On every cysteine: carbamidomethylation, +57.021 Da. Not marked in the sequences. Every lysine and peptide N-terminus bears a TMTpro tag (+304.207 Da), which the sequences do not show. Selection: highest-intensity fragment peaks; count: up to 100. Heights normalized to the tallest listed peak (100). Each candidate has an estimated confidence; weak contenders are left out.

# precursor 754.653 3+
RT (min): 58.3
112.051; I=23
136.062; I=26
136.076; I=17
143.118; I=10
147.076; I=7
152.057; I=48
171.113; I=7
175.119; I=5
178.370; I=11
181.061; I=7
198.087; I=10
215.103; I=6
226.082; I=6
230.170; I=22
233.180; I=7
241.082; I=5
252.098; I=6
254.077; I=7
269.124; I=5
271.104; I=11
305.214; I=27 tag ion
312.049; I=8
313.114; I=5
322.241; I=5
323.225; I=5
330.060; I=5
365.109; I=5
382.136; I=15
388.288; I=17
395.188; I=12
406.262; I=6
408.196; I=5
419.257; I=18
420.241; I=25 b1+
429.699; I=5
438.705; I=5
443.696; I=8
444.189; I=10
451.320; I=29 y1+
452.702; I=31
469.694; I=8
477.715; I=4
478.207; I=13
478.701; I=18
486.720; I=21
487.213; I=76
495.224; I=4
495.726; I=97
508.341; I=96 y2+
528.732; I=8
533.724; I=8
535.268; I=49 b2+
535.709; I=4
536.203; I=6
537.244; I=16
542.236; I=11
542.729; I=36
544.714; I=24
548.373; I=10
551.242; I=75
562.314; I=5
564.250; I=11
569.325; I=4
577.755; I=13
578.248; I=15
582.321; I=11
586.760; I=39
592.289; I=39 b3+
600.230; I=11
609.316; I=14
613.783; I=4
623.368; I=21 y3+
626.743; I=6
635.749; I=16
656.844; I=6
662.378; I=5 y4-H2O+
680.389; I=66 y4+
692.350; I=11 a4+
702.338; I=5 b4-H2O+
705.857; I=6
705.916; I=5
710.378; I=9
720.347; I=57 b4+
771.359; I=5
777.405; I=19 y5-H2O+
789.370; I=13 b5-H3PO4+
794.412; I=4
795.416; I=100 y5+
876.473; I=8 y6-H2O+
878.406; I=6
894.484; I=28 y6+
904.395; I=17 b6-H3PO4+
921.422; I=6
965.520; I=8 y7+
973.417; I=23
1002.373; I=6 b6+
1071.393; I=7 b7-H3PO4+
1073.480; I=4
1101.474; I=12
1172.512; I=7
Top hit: DDGQS[Phospho]DS[Phospho]QAVDGDGK
Match probability: 0.99
Formula: C72[13C]14H140N20[15N]4O42P2; Theoretical neutral mass: 2260.9383 Da; Share of listed intensity explained: 37%; Bond coverage: 12 of 14; Protein match: Chromogranin-A (Chga, P26339); Protein positions: 276-290; Order not fixed by the main ion series: S5-D6, S7-Q8

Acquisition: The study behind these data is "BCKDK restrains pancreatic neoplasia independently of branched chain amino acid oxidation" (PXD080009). Sampled organism(s): Mus musculus. Proteins were subjected to digestion with trypsin. Instrument: Orbitrap Fusion Lumos; fragmentation: HCD.